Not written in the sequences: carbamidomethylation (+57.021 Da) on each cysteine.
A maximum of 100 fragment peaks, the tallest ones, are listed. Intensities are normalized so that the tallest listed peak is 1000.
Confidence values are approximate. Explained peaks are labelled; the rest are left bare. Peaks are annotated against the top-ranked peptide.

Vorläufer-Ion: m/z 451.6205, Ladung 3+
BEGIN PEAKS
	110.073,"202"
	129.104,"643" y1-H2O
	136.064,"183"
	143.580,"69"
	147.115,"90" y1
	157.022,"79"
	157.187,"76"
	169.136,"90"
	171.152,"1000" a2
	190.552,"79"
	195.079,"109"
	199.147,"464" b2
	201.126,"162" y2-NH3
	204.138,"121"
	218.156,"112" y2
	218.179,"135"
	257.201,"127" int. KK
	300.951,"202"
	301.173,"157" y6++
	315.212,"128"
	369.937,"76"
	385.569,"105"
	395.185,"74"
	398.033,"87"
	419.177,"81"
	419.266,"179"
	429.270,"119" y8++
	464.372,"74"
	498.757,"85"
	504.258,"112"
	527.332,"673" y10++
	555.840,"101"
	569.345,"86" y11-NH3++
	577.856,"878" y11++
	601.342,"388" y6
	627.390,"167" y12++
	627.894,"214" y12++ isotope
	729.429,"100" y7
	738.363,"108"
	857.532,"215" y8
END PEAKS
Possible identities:
1) VVTPVKKPATNAK (99%)
Molecular formula: C61H109N17O17 | Theoretical neutral mass: 1351.8187 Da | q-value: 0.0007 | Order taken from the database: P4-V5, P8-N11

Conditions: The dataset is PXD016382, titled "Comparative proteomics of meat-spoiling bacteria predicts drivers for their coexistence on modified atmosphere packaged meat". Sample details: material: bacterial cells; medium: meat simulation medium; time: exponential growth phase. Enzyme used for proteolysis: trypsin. For these measurements the instrument was Q Exactive HF-X and fragmentation was done by HCD.